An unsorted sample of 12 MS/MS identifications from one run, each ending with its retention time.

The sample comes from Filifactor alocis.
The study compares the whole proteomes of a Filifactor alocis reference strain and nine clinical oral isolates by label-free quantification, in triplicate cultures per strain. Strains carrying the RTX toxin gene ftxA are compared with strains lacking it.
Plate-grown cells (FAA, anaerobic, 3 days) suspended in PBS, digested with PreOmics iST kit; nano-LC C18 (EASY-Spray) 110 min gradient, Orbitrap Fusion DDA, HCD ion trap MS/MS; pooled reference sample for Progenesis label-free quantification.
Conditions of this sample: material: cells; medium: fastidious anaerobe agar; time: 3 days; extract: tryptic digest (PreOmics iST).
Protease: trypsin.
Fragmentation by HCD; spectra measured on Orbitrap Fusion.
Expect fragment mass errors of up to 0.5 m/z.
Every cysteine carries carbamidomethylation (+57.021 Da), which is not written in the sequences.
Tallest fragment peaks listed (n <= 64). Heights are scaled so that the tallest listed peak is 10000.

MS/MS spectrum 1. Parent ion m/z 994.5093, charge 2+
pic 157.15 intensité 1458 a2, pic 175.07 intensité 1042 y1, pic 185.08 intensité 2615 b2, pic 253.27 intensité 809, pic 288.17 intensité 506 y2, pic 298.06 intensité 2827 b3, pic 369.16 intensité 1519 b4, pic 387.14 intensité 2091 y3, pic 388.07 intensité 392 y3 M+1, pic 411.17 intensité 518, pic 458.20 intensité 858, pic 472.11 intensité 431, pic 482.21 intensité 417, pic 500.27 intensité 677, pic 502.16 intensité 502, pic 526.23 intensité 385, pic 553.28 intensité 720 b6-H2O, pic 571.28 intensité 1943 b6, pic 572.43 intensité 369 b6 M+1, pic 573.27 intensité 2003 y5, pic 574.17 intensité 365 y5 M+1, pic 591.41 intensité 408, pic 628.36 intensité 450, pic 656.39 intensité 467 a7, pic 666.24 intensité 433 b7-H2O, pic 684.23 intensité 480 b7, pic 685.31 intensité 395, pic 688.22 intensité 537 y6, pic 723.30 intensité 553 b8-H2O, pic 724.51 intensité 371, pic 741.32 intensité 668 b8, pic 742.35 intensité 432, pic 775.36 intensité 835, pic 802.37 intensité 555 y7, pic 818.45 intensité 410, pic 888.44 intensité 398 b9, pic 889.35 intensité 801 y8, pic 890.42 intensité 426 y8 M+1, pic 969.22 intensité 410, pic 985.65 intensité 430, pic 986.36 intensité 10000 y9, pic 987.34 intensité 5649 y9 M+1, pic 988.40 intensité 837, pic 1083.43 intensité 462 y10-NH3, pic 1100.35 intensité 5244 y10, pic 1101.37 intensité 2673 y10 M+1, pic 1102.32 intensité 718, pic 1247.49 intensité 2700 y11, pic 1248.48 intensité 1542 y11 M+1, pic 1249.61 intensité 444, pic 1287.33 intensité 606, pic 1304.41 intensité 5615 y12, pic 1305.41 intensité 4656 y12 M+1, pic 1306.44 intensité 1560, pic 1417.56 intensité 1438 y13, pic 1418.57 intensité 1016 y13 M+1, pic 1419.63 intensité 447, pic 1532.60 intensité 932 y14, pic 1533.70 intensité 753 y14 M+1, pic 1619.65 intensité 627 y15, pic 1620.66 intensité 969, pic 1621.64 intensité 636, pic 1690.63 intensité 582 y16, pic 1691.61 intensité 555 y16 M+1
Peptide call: AILASDLGFNPSNDGEVIR
Posterior probability: 0.99
Alternative assignments: n/a
Retention time: 82.6 min

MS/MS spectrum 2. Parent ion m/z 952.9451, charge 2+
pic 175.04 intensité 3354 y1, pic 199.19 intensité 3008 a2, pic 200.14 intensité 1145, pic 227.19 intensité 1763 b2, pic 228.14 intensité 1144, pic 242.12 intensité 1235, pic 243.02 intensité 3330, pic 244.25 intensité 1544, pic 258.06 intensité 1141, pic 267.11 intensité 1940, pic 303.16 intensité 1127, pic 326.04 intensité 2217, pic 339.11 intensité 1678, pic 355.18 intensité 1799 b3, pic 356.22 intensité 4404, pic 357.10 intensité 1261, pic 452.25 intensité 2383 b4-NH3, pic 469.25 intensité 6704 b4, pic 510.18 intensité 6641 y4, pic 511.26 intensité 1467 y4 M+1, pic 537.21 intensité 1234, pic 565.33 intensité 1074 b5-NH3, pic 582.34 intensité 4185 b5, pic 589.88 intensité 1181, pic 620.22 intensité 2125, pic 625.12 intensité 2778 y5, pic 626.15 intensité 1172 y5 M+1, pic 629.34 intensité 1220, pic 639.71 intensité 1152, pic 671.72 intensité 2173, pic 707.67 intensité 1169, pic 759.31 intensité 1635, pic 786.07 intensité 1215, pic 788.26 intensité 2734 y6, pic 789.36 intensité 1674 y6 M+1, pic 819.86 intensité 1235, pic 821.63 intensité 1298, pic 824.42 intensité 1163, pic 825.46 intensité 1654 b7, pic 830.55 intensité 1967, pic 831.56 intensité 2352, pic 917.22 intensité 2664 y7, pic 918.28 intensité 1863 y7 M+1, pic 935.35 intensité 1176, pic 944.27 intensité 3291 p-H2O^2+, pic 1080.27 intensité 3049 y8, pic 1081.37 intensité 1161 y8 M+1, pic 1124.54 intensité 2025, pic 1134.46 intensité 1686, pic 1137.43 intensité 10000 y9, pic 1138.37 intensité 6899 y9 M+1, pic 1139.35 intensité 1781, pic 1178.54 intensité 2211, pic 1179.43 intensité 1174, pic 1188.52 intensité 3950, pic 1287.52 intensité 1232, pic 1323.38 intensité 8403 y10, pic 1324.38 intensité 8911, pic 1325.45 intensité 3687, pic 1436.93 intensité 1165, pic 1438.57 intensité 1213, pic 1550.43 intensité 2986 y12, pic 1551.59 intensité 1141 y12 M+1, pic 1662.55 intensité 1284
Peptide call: IIQNIWGYEYDGYDR
Posterior probability: 0.99
Alternative assignments: n/a
Retention time: 82.8 min

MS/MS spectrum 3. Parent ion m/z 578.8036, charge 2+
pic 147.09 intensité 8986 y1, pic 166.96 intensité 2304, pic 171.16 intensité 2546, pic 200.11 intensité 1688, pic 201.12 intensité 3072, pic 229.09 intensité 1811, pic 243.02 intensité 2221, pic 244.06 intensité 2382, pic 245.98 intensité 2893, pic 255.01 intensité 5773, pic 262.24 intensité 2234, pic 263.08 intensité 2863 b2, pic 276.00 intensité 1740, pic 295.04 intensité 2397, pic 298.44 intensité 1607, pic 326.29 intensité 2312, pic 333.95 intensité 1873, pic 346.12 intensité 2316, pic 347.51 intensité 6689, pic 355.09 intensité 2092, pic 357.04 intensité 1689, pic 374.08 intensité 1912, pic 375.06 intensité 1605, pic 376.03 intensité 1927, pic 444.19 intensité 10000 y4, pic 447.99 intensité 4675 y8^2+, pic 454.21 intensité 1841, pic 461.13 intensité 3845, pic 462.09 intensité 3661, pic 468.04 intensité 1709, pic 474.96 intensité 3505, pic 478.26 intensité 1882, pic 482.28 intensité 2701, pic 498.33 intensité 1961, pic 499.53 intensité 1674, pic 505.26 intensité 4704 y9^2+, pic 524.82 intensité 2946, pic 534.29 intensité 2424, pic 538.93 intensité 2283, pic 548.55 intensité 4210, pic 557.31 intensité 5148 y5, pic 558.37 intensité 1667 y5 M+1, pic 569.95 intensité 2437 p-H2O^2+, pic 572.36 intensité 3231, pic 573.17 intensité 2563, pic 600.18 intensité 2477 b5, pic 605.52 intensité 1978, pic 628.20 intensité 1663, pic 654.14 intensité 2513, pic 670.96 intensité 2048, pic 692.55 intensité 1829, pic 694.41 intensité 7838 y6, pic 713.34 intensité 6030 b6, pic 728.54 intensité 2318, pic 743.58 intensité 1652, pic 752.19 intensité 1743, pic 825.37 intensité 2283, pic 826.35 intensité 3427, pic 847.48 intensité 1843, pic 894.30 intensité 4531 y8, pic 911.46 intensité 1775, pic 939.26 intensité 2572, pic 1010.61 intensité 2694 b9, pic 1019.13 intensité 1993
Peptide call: FDAEHLPSLK
Posterior probability: 0.99
Alternative assignments: n/a
Retention time: 56.6 min

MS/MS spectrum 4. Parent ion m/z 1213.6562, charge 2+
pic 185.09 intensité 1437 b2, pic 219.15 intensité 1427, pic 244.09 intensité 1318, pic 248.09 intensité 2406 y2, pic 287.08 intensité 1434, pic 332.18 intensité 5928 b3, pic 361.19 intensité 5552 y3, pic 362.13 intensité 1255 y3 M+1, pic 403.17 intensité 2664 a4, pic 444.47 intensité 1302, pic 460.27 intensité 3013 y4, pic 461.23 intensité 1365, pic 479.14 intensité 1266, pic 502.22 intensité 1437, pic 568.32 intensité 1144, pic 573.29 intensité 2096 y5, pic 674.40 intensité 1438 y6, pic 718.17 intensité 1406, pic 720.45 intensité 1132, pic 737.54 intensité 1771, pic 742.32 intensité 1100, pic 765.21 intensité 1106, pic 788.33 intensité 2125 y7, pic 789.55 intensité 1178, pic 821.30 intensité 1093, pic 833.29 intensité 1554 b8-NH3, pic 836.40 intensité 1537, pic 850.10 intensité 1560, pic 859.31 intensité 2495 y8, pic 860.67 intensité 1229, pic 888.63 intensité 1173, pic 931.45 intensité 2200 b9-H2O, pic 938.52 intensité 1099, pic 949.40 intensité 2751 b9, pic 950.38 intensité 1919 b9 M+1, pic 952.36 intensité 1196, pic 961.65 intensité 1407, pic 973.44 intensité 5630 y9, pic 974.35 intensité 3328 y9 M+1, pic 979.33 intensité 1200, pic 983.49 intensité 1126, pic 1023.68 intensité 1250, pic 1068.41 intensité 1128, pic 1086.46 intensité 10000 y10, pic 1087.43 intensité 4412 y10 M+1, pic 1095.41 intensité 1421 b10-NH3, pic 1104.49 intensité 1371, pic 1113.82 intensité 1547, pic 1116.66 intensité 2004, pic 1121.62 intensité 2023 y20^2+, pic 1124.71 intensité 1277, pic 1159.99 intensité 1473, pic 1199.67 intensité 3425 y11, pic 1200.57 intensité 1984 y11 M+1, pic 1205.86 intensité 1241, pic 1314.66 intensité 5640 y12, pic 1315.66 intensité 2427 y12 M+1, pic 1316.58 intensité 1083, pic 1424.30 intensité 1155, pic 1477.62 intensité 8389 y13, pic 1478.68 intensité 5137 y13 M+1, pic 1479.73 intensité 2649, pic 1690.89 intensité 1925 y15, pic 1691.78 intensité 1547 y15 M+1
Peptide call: IAFVGTM(+15.99)NVYDILNANTLVLTK
Posterior probability: 0.99
Alternative assignments: n/a
Retention time: 105.3 min

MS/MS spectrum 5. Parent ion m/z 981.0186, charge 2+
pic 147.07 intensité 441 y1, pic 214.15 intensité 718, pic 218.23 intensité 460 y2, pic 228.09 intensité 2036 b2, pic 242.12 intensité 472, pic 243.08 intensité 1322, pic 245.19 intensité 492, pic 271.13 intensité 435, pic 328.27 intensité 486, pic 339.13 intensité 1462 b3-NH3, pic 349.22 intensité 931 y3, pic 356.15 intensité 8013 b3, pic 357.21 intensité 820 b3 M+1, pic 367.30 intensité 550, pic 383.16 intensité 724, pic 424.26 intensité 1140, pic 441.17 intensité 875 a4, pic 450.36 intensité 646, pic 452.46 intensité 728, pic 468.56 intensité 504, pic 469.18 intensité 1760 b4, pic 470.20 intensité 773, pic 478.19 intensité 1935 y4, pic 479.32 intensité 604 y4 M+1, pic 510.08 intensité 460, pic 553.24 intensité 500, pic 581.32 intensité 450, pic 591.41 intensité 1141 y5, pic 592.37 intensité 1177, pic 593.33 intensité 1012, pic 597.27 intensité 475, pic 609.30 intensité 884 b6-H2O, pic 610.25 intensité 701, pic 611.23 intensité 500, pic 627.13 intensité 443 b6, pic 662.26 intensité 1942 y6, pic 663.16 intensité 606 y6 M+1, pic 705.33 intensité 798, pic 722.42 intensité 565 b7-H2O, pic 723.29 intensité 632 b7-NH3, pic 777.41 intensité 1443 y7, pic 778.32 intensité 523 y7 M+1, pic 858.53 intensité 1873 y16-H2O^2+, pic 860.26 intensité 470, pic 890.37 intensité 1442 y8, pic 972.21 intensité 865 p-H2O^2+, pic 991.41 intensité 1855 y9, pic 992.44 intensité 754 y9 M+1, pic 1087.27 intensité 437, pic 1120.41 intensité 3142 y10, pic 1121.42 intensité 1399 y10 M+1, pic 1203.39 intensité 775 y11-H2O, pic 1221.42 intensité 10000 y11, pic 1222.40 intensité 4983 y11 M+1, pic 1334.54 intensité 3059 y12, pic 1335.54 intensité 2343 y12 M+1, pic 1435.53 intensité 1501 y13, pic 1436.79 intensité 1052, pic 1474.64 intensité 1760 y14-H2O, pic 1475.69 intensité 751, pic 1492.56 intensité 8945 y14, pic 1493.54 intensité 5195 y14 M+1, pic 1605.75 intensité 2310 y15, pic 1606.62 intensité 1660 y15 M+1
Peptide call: LNQIGTITETLDAIEMAK
Posterior probability: 0.99
Alternative assignments: n/a
Retention time: 97.0 min

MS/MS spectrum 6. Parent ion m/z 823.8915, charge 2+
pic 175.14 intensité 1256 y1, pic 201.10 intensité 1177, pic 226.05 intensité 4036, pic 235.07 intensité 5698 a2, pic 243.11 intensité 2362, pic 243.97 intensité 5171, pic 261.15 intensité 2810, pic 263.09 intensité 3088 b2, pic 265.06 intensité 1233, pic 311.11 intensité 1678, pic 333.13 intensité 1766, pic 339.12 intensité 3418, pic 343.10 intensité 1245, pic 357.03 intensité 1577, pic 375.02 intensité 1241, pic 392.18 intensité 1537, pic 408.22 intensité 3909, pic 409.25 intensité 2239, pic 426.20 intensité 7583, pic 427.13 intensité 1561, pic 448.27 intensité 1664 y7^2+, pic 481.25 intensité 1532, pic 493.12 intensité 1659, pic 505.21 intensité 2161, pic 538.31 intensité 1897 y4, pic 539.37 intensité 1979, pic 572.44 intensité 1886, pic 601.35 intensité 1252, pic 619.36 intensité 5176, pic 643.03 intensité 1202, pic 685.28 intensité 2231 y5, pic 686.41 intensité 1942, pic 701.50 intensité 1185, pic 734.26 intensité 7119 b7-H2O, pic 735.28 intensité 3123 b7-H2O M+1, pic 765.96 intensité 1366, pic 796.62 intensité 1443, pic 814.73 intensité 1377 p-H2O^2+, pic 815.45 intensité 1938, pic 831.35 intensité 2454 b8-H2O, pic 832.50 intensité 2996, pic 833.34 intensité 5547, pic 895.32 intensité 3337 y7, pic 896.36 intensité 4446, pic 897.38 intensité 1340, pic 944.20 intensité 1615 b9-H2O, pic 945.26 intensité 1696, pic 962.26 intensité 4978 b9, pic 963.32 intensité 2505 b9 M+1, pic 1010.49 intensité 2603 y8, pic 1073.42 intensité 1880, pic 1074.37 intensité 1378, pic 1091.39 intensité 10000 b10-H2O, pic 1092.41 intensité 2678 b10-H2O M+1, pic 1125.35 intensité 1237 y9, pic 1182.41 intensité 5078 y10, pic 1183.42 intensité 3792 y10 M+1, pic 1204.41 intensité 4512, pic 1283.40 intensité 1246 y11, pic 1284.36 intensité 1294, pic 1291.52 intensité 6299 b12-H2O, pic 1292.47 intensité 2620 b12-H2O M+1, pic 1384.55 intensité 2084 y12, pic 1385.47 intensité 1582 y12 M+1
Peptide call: VYTTGDDPIM(+15.99)SLYR
Posterior probability: 0.99
Alternative assignments: n/a
Retention time: 70.1 min

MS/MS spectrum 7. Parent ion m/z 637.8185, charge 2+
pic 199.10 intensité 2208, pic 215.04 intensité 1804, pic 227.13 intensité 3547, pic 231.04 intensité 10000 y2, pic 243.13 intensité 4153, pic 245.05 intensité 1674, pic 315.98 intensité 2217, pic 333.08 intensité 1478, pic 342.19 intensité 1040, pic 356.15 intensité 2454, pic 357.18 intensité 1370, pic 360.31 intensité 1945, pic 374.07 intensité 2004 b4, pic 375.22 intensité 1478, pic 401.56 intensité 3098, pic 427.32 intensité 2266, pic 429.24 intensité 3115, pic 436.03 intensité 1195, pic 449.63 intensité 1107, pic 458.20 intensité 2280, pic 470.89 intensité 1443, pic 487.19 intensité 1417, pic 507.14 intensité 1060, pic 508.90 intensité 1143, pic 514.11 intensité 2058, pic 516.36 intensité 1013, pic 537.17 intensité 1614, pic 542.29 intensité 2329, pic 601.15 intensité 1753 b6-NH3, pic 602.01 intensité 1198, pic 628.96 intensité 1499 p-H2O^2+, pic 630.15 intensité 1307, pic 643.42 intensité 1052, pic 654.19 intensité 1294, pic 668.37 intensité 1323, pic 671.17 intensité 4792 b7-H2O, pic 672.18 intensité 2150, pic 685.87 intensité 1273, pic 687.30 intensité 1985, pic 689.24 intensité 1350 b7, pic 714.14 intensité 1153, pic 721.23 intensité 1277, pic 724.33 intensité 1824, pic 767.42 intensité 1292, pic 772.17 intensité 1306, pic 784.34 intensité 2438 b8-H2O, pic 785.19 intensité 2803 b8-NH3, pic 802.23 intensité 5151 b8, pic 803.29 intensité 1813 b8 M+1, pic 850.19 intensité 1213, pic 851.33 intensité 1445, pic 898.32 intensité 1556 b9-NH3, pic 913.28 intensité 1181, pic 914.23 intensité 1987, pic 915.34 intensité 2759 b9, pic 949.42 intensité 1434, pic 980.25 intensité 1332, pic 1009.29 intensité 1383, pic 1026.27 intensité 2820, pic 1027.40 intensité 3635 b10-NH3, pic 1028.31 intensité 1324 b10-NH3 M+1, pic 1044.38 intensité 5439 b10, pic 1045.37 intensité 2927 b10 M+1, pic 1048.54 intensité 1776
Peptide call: GDNSPM(+15.99)AIIELV
Posterior probability: 0.99
Alternative assignments: n/a
Retention time: 97.0 min

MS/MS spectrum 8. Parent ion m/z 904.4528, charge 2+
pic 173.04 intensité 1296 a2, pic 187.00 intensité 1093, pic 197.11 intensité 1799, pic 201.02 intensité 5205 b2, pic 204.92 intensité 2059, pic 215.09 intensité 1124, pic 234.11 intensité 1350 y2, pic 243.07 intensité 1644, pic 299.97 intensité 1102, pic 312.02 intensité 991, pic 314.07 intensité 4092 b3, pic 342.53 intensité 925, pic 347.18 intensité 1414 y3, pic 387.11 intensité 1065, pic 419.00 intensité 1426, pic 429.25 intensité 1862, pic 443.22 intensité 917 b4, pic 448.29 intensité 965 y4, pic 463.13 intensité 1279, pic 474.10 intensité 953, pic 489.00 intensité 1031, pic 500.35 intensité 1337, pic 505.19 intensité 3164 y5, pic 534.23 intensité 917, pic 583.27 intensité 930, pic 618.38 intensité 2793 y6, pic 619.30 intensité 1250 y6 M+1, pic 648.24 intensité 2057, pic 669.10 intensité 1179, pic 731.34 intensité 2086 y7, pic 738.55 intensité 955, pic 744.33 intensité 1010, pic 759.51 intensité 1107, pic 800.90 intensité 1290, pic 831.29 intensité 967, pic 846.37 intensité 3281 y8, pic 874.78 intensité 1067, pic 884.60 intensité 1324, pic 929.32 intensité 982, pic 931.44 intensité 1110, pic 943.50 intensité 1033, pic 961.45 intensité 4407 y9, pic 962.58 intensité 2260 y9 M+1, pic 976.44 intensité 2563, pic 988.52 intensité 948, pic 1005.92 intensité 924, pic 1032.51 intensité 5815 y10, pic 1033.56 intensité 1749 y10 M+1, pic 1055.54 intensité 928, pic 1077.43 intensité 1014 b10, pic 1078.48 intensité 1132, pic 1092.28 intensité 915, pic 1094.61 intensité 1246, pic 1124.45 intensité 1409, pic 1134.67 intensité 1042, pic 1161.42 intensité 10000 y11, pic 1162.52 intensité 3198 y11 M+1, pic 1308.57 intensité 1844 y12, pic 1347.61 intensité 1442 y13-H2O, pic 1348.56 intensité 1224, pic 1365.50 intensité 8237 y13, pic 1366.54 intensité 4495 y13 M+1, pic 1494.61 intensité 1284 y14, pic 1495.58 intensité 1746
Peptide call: AEIEGFEADDIIGTLSK
Posterior probability: 0.99
Alternative assignments: n/a
Retention time: 92.0 min

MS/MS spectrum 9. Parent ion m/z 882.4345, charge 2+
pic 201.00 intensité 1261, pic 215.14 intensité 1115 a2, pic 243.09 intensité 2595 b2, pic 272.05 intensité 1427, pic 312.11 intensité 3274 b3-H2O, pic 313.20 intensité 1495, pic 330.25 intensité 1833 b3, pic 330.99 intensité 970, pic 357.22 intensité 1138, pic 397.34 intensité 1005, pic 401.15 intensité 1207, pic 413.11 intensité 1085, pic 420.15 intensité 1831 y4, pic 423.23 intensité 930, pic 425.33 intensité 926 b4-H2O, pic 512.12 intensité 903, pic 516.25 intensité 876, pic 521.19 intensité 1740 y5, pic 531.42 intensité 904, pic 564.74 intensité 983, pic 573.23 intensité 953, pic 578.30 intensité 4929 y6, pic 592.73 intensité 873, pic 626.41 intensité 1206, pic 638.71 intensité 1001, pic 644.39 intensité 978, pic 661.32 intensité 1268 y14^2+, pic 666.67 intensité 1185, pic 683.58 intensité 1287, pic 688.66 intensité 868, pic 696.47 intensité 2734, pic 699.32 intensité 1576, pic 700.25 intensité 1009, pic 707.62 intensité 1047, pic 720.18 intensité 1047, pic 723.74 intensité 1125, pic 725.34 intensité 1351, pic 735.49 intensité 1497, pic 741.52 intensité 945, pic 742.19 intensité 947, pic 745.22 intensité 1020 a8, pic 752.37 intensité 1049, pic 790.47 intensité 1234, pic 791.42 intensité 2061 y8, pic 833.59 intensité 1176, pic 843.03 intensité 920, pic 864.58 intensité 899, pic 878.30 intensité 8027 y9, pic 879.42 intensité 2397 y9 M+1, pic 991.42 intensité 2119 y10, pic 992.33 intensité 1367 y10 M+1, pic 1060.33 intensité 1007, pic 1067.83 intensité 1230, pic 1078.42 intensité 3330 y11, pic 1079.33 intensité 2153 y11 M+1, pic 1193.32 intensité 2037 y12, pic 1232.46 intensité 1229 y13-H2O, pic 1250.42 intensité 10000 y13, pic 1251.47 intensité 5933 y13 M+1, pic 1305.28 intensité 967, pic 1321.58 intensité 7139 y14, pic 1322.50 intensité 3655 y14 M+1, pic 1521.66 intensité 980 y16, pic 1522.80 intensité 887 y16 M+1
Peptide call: IESLAGDSISNVGTGGMR
Posterior probability: 0.99
Alternative assignments: n/a
Retention time: 64.3 min

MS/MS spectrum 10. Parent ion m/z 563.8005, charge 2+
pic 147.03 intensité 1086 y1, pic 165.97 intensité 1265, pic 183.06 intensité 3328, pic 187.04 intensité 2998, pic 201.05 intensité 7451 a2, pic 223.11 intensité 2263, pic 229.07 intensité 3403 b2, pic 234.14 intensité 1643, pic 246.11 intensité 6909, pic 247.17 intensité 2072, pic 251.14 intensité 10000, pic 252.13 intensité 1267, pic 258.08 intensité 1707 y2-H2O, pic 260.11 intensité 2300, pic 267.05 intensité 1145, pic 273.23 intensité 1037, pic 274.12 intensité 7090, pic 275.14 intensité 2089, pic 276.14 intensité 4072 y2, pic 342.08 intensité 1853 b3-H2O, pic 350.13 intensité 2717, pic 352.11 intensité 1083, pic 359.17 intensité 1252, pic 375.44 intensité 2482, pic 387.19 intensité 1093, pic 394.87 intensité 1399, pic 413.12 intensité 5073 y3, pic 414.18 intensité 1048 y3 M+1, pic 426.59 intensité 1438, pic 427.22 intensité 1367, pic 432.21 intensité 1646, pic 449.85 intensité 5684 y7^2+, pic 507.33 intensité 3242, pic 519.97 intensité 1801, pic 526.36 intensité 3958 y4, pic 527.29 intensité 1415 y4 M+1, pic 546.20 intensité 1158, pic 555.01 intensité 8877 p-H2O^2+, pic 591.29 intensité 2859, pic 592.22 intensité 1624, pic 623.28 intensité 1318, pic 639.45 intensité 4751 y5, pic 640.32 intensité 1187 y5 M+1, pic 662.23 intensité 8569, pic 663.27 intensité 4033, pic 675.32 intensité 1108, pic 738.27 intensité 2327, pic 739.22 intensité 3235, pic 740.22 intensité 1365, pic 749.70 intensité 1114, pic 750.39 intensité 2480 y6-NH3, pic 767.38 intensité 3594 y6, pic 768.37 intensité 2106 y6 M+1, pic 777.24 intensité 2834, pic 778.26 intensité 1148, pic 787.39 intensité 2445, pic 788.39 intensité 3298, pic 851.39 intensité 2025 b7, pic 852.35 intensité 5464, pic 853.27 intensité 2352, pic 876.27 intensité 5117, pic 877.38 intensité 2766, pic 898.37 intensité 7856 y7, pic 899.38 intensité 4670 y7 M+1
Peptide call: EVMQLLHEK
Posterior probability: 0.99
Alternative assignments: n/a
Retention time: 44.7 min

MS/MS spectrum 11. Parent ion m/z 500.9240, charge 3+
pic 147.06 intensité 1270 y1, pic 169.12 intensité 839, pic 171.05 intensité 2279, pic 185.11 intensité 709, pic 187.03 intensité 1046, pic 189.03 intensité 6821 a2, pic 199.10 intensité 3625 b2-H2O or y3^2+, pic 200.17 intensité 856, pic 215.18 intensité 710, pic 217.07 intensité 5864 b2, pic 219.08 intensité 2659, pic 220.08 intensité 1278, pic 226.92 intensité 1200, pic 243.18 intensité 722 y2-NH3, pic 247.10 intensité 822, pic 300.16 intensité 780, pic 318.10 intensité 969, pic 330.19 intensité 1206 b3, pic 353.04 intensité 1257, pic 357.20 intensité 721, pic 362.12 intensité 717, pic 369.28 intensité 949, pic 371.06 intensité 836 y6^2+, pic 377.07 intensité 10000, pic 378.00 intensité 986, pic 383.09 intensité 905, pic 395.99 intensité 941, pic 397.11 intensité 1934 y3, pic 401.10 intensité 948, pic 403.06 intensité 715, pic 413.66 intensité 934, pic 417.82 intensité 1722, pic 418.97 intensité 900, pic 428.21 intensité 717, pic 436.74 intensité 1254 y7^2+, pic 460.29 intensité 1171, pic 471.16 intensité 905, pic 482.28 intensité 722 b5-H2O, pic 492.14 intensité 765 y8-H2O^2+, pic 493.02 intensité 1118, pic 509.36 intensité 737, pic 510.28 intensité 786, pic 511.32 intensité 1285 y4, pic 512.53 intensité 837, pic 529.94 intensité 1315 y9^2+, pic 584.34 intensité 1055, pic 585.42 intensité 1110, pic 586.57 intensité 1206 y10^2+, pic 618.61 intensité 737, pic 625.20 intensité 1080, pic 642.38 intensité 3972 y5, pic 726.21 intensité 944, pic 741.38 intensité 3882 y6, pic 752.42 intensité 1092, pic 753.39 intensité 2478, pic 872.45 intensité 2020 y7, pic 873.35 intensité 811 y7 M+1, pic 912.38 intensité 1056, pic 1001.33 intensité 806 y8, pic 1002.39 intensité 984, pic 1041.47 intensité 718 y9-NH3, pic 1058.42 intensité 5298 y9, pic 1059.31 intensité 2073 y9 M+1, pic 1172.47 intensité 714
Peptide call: SELIGEMVMNHLK
Posterior probability: 0.99
Alternative assignments: n/a
Retention time: 71.7 min

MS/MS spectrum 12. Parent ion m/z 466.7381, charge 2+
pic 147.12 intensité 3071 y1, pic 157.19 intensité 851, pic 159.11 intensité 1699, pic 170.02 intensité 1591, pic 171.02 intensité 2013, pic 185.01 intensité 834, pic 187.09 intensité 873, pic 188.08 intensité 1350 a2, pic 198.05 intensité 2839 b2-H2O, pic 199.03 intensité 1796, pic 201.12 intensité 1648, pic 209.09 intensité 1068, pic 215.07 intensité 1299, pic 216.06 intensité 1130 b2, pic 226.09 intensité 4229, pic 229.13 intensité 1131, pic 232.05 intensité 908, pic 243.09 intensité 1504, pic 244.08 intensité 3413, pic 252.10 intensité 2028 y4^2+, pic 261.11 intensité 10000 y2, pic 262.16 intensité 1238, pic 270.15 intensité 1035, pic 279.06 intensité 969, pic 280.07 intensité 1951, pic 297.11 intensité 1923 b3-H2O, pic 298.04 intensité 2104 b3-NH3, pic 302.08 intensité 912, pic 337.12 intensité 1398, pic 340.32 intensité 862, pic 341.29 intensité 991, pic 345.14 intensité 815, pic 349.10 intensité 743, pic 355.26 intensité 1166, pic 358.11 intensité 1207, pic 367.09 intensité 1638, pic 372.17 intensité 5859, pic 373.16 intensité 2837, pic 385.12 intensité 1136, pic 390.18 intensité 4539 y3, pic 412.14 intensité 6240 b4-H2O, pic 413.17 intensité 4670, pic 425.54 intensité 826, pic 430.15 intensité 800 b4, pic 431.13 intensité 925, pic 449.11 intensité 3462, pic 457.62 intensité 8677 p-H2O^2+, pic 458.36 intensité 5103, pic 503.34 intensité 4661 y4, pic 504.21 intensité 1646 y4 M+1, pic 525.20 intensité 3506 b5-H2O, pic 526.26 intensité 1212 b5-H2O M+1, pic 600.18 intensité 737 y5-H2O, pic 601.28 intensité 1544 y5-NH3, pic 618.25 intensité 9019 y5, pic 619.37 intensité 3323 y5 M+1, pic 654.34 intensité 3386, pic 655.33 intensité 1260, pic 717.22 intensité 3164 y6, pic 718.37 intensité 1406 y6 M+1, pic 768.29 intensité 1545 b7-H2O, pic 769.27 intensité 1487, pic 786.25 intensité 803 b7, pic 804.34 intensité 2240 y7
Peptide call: QSVDIENK
Posterior probability: 0.99
Alternative assignments: n/a
Retention time: 24.3 min